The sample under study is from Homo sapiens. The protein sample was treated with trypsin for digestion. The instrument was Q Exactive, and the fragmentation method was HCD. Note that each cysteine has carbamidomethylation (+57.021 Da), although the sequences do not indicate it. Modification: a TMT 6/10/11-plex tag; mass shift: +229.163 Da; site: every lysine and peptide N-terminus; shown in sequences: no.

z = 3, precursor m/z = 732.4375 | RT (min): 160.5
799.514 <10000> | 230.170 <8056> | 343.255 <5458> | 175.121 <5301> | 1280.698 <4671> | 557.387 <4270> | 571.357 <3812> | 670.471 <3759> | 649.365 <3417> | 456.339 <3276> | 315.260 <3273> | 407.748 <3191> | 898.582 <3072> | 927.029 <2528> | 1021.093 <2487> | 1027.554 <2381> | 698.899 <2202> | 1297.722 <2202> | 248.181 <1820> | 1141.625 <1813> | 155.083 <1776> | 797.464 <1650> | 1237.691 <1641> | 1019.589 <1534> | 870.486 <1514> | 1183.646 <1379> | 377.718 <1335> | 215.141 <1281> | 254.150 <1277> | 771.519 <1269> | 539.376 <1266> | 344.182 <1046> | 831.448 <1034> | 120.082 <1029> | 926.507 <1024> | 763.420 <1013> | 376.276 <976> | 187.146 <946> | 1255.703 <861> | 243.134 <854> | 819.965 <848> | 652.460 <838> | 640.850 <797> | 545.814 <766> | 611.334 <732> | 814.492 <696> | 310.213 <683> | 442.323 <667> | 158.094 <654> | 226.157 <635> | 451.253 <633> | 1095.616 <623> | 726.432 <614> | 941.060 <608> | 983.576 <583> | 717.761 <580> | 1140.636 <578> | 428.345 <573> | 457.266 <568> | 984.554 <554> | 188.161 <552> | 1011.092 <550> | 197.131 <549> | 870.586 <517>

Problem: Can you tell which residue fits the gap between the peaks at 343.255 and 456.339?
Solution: The spacing comes out at 113.084. That corresponds to leucine or isoleucine (L/I), residue mass 113.084.

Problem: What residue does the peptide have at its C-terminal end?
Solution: R, that is, arginine.

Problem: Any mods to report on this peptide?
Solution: No modifications to list.

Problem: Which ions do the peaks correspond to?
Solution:
175.121	y(1)
571.357	y(5)
814.492	y(7)
407.748	y(7)^2+
1297.722	y(12)
649.365	y(12)^2+
698.899	y(13)^2+
763.420	y(14)^2+
819.965	y(15)^2+
870.486	y(16)^2+
927.029	y(17)^2+
343.255	b(1)
456.339	b(2)
557.387	b(3)
670.471	b(4)
799.514	b(5)
898.582	b(6)
1011.092	b(17)^2+
158.094	y(1)-17
797.464	y(7)-17
926.507	y(8)-17
1027.554	y(9)-17
1183.646	y(11)-17
1280.698	y(12)-17
640.850	y(12)-17^2+
539.376	b(3)-18
652.460	b(4)-18
315.260	a(1)
428.345	a(2)
771.519	a(5)
870.586	a(6)
726.432	parent-18^3+
155.083	internal-PG
187.146	internal-LT-28
197.131	internal-VP
215.141	internal-LT
243.134	internal-LE
254.150	internal-VPG
344.182	internal-TLE
457.266	internal-LTLE
230.170	whole tag

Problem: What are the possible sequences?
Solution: LLTLEVPGVTESRPSVLR (confidence 0.99)

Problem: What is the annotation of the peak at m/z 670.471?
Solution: The m/z 670.471 peak is b(4), meaning the first 4 residues (LLTL), charge 1+.

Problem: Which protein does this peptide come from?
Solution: Helicase MOV-10 (MOV10, Q9HCE1), residues 376 to 393.

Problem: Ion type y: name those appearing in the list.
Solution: y1, y5, y7, y12, y13, y14, y15, y16 and y17.

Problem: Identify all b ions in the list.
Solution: b1, b2, b3, b4, b5, b6 and b17.